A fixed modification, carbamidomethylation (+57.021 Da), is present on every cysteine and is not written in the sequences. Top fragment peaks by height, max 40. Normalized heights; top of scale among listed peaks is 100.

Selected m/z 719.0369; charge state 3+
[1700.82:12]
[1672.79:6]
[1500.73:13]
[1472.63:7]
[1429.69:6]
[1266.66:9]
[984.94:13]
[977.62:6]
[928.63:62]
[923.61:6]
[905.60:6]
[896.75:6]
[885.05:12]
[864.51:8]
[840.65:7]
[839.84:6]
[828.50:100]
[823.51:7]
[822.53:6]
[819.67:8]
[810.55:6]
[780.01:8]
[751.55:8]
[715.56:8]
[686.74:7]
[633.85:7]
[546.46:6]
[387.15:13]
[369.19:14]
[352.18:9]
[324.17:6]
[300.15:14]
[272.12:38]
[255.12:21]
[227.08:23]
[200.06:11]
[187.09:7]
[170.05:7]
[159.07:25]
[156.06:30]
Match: WLSLPGETRPLILCEYAH (99%)
PTMs: only the fixed ones
Precursor mass error: -2.0 ppm
Explained intensity: 65%
Protein: Beta-galactosidase (lacZ, P00722)
Measured neutral mass: 2154.089 Da
Residues whose order the peaks leave open: T8-L11, I12-Y16
Annotated peaks: 156.06 = y1, 227.08 = y2, 905.60 = y7, 686.74 = y11²⁺, 751.55 = y12²⁺, 780.01 = y13²⁺, 828.50 = y14²⁺, 885.05 = y15²⁺, 928.63 = y16²⁺, 984.94 = y17²⁺, 300.15 = b2, 387.15 = b3, 369.19 = b3-H2O, 272.12 = a2, 159.07 = imm W

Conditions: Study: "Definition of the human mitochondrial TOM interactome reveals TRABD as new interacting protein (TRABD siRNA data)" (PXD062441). Sample source (organism): Homo sapiens. The protease here was trypsin. Data were collected with HCD fragmentation on Orbitrap Ascend. Low-resolution MS/MS; allow 0.5 m/z on fragment masses.